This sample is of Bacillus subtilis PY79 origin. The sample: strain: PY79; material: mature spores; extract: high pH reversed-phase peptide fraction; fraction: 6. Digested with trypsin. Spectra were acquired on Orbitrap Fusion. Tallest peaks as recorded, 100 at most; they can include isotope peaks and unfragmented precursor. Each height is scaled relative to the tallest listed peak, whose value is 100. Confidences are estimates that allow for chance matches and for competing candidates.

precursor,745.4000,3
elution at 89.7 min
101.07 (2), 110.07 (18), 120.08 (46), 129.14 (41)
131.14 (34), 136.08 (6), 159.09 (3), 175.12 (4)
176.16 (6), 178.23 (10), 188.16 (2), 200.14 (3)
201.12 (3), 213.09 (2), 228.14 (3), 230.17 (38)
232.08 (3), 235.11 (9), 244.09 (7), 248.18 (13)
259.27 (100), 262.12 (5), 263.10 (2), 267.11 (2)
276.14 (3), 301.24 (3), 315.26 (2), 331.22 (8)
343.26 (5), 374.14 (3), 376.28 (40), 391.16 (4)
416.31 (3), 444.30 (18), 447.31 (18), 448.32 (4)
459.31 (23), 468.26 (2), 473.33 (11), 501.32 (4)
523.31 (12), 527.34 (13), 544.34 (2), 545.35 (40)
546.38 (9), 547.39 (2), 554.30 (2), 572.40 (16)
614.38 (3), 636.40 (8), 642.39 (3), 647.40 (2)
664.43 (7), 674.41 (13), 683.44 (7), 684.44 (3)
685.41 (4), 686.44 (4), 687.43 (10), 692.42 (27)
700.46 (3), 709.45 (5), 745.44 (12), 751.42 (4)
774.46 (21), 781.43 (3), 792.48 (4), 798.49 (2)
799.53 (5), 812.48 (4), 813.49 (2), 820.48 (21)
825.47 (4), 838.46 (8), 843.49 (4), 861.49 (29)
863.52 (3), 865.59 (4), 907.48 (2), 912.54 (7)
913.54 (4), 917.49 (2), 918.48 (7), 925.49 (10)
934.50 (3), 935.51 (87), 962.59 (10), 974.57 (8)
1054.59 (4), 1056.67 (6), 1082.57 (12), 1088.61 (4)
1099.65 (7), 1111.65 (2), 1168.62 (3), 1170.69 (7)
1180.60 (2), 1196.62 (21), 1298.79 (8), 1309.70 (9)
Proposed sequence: [TMT6plex]-TITFQDFNLSSDLM[Oxidation]K[TMT6plex] - secure, 99%
Chemical formula: C94[13C]8H162N20[15N]2O31S
Calculated mass: 2233.1706 Da
Matched intensity: 65%
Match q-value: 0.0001
From protein: DEAD-box ATP-dependent RNA helicase CshA (cshA, P96614)
Protein positions: 2-16
Species: Bacillus subtilis
Order not shown by the fragments: none
Fragment ions: {"376.28": "y(1)", "523.31": "y(2)", "636.40": "y(3)", "751.42": "y(4)", "838.46": "y(5)", "925.49": "y(6)", "331.22": "b(1)", "444.30": "b(2)", "545.35": "b(3)", "692.42": "b(4)", "820.48": "b(5)", "935.51": "b(6)", "1082.57": "b(7)", "1196.62": "b(8)", "1309.70": "b(9)", "459.31": "y(2)-CH4SO", "572.40": "y(3)-CH4SO", "687.43": "y(4)-CH4SO", "774.46": "y(5)-CH4SO", "861.49": "y(6)-CH4SO", "907.48": "y(6)-H2O", "974.57": "y(7)-CH4SO", "1088.61": "y(8)-CH4SO", "527.34": "b(3)-H2O", "674.41": "b(4)-H2O", "917.49": "b(6)-H2O", "918.48": "b(6)-NH3", "416.31": "a(2)", "664.43": "a(4)", "792.48": "a(5)", "1054.59": "a(7)", "1168.62": "a(8)", "200.14": "int. NL-CO", "201.12": "int. LS", "228.14": "int. NL", "235.11": "int. DF-CO", "244.09": "int. QD", "262.12": "int. FN", "263.10": "int. DF", "276.14": "int. FQ", "391.16": "int. FQD", "101.07": "imm Q", "120.08": "imm F", "230.17": "whole tag", "129.14": "reporter", "131.14": "reporter"}